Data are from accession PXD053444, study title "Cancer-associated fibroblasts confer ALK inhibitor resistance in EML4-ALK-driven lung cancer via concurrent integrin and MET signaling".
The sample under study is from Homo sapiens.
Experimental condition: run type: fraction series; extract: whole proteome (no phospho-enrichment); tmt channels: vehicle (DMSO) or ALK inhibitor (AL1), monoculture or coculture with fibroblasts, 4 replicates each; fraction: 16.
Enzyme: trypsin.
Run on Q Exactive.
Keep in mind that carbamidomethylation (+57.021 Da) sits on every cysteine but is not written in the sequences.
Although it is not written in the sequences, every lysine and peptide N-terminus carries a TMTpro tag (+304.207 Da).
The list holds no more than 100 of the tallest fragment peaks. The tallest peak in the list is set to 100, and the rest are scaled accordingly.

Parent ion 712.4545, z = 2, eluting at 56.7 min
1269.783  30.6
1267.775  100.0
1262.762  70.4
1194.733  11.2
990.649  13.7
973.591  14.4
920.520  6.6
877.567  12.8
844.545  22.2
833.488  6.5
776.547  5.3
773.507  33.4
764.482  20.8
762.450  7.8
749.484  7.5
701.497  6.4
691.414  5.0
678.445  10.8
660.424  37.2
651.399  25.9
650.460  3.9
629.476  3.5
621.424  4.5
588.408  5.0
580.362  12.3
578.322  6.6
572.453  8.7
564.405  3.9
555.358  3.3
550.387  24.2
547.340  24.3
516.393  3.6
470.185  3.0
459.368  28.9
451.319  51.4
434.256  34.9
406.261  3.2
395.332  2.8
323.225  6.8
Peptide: ELLLAEK (confidence 35%); EILLAEK (confidence 30%); ELILAEK (confidence 30%)
I/L variants: identical fragment masses.
Fragment annotation (top candidate): y1 (451.319); y2 (580.362); y3 (651.399); y4 (764.482); y5 (877.567); y6 (990.649); b1 (434.256); b2 (547.340); b3 (660.424); b4 (773.507); b5 (844.545); b6 (973.591); a1 (406.261)
Likely also present: CLLAASPENEAGGLK [z=3] - y2 (564.405); y3 (621.424); y4 (678.445); b3 (691.414); y5 (749.484); b4 (762.450); b5 (833.488); b6 (920.520)